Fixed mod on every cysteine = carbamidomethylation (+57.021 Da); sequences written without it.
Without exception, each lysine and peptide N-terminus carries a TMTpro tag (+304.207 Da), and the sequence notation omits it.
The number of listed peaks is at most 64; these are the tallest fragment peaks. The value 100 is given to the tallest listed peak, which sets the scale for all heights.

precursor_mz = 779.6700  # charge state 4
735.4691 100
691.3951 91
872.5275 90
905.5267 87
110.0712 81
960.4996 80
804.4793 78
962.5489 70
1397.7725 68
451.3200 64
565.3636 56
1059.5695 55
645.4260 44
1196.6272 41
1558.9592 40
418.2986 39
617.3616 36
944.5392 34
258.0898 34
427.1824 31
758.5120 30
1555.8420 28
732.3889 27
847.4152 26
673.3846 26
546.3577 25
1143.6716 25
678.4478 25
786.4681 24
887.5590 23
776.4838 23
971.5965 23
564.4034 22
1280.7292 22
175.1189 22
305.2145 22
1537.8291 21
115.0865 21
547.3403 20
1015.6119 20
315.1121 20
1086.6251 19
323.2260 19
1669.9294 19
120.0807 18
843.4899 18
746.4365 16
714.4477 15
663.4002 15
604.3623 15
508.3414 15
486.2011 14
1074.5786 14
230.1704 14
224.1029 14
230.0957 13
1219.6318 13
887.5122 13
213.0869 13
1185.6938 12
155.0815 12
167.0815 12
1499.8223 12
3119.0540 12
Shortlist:
#1 IEGSITGPCVEIGTPDVDVHGLGGK (prob. 99%)
Chemical formula: C123[13C]14H225N31[15N]4O44S | Calculated monoisotopic mass: 3114.6516 Da | Bond coverage: 19 of 24 | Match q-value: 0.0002 | Measured neutral mass: 3114.651 Da | Residues whose order the peaks leave open: P8-C9, V10-I12, G13-T14, P15-D16
Annotated peaks:
735.4691 100 = y_5
691.3951 91 = b_4
872.5275 90 = y_6
905.5267 87 = b_6
110.0712 81 = imm H
960.4996 80 = ?
804.4793 78 = b_5
962.5489 70 = b_7
1397.7725 68 = y_11
451.3200 64 = y_1
565.3636 56 = y_3
1059.5695 55 = ?
645.4260 44 = ?
1196.6272 41 = ?
1558.9592 40 = ?
418.2986 39 = b_1
617.3616 36 = ?
944.5392 34 = b_7-H2O
258.0898 34 = int(PC)
427.1824 31 = int(PDVD)
758.5120 30 = ?
1555.8420 28 = y_13
732.3889 27 = ?
847.4152 26 = ?
673.3846 26 = b_4-H2O
546.3577 25 = ?
1143.6716 25 = ?
678.4478 25 = y_4
786.4681 24 = b_5-H2O
887.5590 23 = ?
776.4838 23 = a_5
971.5965 23 = y_7
564.4034 22 = ?
1280.7292 22 = ?
175.1189 22 = ?
305.2145 22 = cleaved tag
1537.8291 21 = y_13-H2O
115.0865 21 = ?
547.3403 20 = b_2
1015.6119 20 = ?
315.1121 20 = int(GPC)
1086.6251 19 = y_8
323.2260 19 = ?
1669.9294 19 = ?
120.0807 18 = ?
843.4899 18 = ?
746.4365 16 = ?
714.4477 15 = ?
663.4002 15 = a_4
604.3623 15 = b_3
508.3414 15 = y_2
486.2011 14 = int(PCVE)
1074.5786 14 = ?
230.1704 14 = ?
224.1029 14 = ?
230.0957 13 = int(PC-CO)
1219.6318 13 = b_9
887.5122 13 = b_6-H2O
213.0869 13 = int(PD)
1185.6938 12 = y_9
155.0815 12 = int(GP)
167.0815 12 = ?
1499.8223 12 = ?
3119.0540 12 = ?

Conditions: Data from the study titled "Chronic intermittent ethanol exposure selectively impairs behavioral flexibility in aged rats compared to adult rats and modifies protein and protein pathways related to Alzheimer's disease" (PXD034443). The sample was prepared from Rattus norvegicus. The sample: material: hippocampus; time: aged (70 weeks old at start); tmt mix: ethanol gavage and water gavage rats; fraction: 22. Protease: trypsin. Analysis was carried out on Q Exactive HF.